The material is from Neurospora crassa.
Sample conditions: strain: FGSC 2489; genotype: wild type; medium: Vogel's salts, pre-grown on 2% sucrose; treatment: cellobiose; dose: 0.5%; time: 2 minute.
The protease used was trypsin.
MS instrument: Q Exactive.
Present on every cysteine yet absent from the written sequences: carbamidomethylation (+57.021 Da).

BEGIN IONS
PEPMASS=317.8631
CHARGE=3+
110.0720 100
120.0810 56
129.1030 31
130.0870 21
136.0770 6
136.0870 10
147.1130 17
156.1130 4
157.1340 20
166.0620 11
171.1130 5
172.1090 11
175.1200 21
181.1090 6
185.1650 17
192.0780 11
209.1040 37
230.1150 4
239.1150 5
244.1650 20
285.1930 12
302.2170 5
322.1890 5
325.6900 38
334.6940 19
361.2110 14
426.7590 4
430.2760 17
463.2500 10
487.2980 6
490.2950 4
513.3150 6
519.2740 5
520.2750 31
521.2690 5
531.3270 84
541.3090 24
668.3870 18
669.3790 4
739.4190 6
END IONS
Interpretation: GIIHRDLK - 40%; else GILHRDLK - 40%; else GIIHRDIK - 20%
Leucine and isoleucine cannot be told apart here.
Measured neutral mass: 950.567 Da
Identified fragments for the leading candidate: 110.0720 [H immonium] | 129.1030 [y1-H2O] | 130.0870 [y1-NH3] | 147.1130 [y1] | 171.1130 [b2] | 325.6900 [y5-H2O 2+] | 334.6940 [y5 2+] | 513.3150 [y4-H2O] | 531.3270 [y4] | 668.3870 [y5]